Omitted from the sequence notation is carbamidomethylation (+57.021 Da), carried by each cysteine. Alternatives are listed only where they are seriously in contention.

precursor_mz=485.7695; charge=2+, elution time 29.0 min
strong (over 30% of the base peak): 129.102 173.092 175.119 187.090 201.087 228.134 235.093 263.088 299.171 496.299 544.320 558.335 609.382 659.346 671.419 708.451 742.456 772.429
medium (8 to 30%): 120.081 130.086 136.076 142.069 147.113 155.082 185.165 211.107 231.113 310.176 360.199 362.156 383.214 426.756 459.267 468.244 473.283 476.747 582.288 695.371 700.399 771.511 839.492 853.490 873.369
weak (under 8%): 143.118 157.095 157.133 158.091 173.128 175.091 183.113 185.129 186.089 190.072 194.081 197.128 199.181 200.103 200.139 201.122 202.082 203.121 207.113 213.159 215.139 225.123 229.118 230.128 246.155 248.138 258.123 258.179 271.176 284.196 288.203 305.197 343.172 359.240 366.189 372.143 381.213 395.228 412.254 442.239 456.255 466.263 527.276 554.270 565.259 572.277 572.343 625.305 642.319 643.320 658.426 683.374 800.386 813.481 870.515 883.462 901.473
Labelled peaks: 175.119 = y1 | 246.155 = y2 | 383.214 = y3 | 496.299 = y4 | 609.382 = y5 | 305.197 = y5++ | 708.451 = y6 | 839.492 = y7 | 263.088 = b2 | 362.156 = b3 | 158.091 = y1-NH3 | 366.189 = y3-NH3 | 235.093 = a2
Peptide: MMVIIHAR [firm, 99%]
Mods: none; Formula: C42H75N13O9S2; Mass error: -0.8 ppm; Bond coverage: 7 of 7; Order taken from the database: none

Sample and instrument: The digestion used trypsin. Tandem mass spectra were obtained on Orbitrap Exploris 480 by means of HCD fragmentation.